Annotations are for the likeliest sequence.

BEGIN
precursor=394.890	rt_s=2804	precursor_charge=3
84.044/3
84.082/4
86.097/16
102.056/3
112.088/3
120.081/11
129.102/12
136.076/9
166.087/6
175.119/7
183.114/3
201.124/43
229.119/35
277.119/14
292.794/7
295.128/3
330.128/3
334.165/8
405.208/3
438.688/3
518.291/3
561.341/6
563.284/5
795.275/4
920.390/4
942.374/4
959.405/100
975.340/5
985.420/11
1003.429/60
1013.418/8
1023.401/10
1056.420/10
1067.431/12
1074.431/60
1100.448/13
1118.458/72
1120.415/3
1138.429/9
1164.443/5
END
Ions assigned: y(1) +R (175.119), y(3) +TE (405.208), y(4) +L (518.291), immonium E-18 (84.044), immonium K-17 (84.082), immonium L/I (86.097), immonium E (102.056), immonium R-17 (112.088), immonium Y (136.076)
Candidate: YLM(+15.99)KILTER
Confidence in the match: probable
Modified residues: oxidation on M3
Chemical formula: C53H91N13O15S
Monoisotopic mass: 1181.6478 Da
Matched intensity: 9%
Cleavages seen: 3 of 8
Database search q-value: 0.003
Order not shown by the fragments: Y1-I5, T7-E8

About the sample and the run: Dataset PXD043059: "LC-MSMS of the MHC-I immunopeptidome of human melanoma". Material from Homo sapiens was analysed. The sample: extract: MHC class I immunoprecipitated peptides. The peptides went into the measurement without being digested by a protease. What were the spectra measured on? orbitrap.